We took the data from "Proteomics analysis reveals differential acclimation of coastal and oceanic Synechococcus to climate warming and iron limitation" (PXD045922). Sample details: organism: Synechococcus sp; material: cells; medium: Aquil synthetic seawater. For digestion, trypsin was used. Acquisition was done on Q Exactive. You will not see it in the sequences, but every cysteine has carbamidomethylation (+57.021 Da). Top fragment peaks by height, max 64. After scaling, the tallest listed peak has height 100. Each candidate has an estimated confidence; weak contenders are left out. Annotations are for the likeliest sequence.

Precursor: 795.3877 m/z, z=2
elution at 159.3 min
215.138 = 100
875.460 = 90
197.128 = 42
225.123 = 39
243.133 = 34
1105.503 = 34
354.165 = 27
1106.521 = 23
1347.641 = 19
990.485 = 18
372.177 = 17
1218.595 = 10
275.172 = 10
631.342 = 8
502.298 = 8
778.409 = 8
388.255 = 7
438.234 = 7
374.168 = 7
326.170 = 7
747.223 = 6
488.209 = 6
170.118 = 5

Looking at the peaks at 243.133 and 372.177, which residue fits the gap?
With a residue mass of 129.043, glutamate (E) matches the gap of 129.044.

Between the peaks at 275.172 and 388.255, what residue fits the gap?
The gap is 113.083, which matches leucine or isoleucine (L/I), residue mass 113.084.

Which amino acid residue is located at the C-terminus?
Lysine, written K.

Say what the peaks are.
- 275.172: y3
- 388.255: y4
- 502.298: y5
- 631.342: y6
- 778.409: y7
- 875.460: y8
- 438.234: y8^2
- 990.485: y9
- 1105.503: y10
- 1218.595: y11
- 1347.641: y12
- 243.133: b2
- 372.177: b3
- 225.123: b2-H2O
- 354.165: b3-H2O
- 215.138: a2
- 374.168: PFE internal
- 488.209: PFEN internal

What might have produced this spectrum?
EIELDDPFENLGAK
Confidence in the match: 0.99

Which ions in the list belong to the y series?
y3, y4, y5, y6, y7, y8, y9, y10, y11 and y12.

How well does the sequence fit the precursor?
Calculated m/z: 795.3883; error: -0.8 ppm.

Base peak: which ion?
m/z: 215.138 | Ion: a2 | Description: the first 2 residues (EI), charge 1+, minus CO

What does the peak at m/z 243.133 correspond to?
It is b2 at m/z 243.133: the first 2 residues (EI), charge 1+.